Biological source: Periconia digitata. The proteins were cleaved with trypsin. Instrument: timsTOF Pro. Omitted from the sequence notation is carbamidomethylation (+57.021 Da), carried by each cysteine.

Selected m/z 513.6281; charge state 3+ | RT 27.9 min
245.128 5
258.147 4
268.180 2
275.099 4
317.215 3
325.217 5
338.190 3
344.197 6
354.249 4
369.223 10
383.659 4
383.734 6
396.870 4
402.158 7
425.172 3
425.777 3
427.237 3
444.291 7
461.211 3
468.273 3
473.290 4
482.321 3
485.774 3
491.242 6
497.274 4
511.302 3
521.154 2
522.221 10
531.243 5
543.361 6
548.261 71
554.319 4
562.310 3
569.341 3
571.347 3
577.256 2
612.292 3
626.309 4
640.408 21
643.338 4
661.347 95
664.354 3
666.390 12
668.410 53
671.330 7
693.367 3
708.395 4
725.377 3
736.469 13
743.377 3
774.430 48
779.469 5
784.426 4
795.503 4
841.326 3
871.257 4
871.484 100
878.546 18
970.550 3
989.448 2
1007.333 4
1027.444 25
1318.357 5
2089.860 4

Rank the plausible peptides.
PVKPFVPLIGSEQK 99%

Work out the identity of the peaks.
491.242 y4 | 548.261 y5 | 661.347 y6 | 774.430 y7 | 871.484 y8 | 970.550 y9 | 485.774 y9++ | 325.217 b3 | 569.341 b5 | 668.410 b6 | 878.546 b8 | 258.147 y2-NH3 | 531.243 y5-NH3 | 643.338 y6-H2O | 427.237 y8-H2O++ | 245.128 int(PF) | 344.197 int(PFV) | 402.158 int(GSEQ)

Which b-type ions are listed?
b3, b5, b6 and b8.

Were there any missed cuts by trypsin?
None present.